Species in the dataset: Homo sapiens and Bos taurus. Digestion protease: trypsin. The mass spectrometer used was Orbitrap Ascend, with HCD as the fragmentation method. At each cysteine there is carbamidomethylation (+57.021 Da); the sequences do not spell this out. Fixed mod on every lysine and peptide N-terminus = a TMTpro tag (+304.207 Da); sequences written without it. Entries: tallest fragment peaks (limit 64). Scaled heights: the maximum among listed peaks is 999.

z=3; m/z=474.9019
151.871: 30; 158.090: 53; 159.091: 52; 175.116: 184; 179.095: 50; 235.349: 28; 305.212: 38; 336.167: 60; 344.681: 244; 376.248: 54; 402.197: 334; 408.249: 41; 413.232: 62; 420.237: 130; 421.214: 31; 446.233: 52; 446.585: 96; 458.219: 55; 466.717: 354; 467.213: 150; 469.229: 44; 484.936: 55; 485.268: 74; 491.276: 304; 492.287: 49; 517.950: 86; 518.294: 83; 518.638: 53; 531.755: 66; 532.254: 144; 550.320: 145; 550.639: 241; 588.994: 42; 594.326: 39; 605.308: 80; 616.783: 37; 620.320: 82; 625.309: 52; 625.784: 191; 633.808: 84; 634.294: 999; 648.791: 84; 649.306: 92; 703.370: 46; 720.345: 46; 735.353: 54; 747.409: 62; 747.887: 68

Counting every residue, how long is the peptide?
9 residues.

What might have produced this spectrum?
1. ADEDRGNWR	99%

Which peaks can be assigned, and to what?
158.090 [y1-17], 159.091 [W immonium], 175.116 [y1], 305.212 [intact tag], 336.167 [y5-17(2+)], 344.681 [y5(2+)], 376.248 [b1], 402.197 [y6(2+)], 446.233 [b5(2+)], 458.219 [y3-17], 466.717 [y7(2+)], 469.229 [prec-17(3+)], 491.276 [b2], 531.755 [b7(2+)], 532.254 [y4], 620.320 [b3], 735.353 [b4]

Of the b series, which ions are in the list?
b1, b2, b3, b4, b5 and b7.